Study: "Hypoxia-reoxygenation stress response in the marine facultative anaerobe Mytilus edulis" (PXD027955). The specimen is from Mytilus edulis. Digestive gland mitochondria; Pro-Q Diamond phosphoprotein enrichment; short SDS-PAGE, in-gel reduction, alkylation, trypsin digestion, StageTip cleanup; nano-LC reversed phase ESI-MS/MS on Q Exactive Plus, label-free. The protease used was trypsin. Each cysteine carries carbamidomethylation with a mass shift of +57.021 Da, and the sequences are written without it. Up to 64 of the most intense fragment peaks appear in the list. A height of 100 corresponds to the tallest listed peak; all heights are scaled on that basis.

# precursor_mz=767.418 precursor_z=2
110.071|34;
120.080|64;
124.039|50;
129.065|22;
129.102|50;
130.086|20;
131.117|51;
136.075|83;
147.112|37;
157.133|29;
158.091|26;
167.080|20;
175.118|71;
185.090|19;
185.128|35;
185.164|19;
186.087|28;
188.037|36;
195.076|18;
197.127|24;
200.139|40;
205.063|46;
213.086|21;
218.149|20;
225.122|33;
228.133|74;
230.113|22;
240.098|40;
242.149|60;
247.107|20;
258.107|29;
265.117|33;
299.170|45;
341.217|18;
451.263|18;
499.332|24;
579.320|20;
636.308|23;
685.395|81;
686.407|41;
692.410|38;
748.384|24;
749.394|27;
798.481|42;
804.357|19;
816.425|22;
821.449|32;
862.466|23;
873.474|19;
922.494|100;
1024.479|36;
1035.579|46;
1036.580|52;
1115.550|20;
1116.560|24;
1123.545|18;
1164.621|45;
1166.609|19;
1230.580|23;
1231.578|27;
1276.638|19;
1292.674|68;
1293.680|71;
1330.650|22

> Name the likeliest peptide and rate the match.
LQQEITELQYLR (0.99)

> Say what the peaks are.
Y immonium 136.075, y1-NH3 158.091, y1 175.118, b2-NH3 225.122, b2 242.149, y3 451.263, y4 579.320, y5 692.410, y6 821.449, y7 922.494, y8 1035.579, y8 M+1 1036.580, y9 1164.621, y10 1292.674, y10 M+1 1293.680

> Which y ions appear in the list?
y1, y3, y4, y5, y6, y7, y8, y9 and y10.

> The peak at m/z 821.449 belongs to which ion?
m/z 821.449: y6, the last 6 residues (ELQYLR), charge 1+.